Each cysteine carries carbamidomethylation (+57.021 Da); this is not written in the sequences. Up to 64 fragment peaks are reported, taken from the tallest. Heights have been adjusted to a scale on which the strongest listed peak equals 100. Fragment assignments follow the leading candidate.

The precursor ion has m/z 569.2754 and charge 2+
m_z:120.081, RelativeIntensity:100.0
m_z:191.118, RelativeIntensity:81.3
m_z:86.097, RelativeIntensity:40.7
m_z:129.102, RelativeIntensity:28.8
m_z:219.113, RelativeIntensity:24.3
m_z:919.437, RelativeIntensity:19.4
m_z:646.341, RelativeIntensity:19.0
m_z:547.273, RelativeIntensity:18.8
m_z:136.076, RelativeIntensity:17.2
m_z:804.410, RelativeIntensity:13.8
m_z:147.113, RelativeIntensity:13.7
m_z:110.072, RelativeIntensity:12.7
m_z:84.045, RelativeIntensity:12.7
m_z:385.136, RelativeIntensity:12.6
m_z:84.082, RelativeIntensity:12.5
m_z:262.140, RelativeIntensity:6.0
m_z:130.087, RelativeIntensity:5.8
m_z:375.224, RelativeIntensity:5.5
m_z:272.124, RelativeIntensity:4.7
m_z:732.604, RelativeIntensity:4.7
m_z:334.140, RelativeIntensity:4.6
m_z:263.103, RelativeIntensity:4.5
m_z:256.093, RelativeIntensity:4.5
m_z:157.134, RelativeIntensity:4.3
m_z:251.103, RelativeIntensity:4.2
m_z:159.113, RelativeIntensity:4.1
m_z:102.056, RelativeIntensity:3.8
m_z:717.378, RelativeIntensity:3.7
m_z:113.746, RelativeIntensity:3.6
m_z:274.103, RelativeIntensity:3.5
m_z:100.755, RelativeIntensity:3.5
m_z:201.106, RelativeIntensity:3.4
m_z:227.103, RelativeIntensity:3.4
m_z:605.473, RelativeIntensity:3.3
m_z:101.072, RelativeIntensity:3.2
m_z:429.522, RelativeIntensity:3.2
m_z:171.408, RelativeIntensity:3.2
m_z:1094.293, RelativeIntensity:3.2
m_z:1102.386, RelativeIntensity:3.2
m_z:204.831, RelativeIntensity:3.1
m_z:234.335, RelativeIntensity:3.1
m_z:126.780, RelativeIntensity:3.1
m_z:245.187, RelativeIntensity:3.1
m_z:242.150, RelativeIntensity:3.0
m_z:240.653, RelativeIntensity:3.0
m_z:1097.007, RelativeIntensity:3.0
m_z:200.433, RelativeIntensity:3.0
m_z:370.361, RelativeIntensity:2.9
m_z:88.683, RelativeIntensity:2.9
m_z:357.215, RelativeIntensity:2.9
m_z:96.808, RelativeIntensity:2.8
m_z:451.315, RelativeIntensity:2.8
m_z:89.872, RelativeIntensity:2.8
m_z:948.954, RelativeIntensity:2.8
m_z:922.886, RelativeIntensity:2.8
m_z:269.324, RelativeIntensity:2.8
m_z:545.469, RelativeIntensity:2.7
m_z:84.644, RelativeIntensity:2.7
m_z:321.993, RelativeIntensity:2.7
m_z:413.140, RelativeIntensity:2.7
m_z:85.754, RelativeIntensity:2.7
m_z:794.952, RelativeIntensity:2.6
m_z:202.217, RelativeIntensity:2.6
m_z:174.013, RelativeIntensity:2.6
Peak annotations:
147.113: y1 +K
262.140: y2 +D
375.224: y3 +L
547.273: y5 +GD
646.341: y6 +V
717.378: y7 +A
804.410: y8 +S
919.437: y9 +D
219.113: b2 +AF
334.140: b3 +D
129.102: y1-H2O
130.087: y1-NH3
357.215: y3-H2O
191.118: a2
256.093: internal-DSA-H2O
263.103: internal-FD
272.124: internal-VGD
274.103: internal-DSA
84.082: imm K-NH3
86.097: imm L/I
120.081: imm F
What it could be:
1. AFDSAVGDLDK: confident, 99%
Calculated mass: 1136.5350 Da; Bond coverage: 8 of 10

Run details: The protease used was trypsin. The spectra were recorded on Q Exactive.